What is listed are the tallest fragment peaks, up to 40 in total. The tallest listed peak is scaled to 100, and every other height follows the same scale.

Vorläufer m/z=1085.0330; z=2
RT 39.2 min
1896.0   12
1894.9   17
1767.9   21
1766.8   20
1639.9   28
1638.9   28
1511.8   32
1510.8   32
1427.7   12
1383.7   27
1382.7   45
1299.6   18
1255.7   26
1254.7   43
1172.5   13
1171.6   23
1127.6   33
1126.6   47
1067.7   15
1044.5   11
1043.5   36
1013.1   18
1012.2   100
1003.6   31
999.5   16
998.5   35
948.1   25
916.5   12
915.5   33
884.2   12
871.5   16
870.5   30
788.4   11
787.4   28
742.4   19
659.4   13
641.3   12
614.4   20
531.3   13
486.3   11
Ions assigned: 531.3 is y4 | 659.4 is y5 | 787.4 is y6 | 915.5 is y7 | 1043.5 is y8 | 1171.6 is y9 | 1299.6 is y10 | 1427.7 is y11 | 486.3 is b2 | 614.4 is b3 | 742.4 is b4 | 870.5 is b5 | 998.5 is b6 | 1126.6 is b7 | 1254.7 is b8 | 1382.7 is b9 | 1510.8 is b10 | 1638.9 is b11 | 1766.8 is b12 | 1894.9 is b13 | 641.3 is y5-H2O | 788.4 is y6 13C | 871.5 is b5 13C | 916.5 is y7 13C | 999.5 is b6 13C | 1044.5 is y8 13C | 1127.6 is b7 13C | 1172.5 is y9 13C | 1255.7 is b8 13C | 1383.7 is b9 13C | 1511.8 is b10 13C | 1639.9 is b11 13C | 1767.9 is b12 13C | 1896.0 is b13 13C
ID: [TMT6plex]-QQQQQQQQQQQQQQQ, high, 99%
Modified residues: a TMT 6/10/11-plex tag on the N-terminus | Calculated monoisotopic mass: 2168.0522 Da | Cleavages seen: 12 of 14 | Order not shown by the fragments: Q1-Q2

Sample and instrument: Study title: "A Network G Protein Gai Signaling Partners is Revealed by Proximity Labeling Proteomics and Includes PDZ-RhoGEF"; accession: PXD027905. Species: Homo sapiens. The proteins had been digested by trypsin. Instrument and fragmentation method: Orbitrap Fusion, CID. Fragment m/z values are accurate only to about 0.5.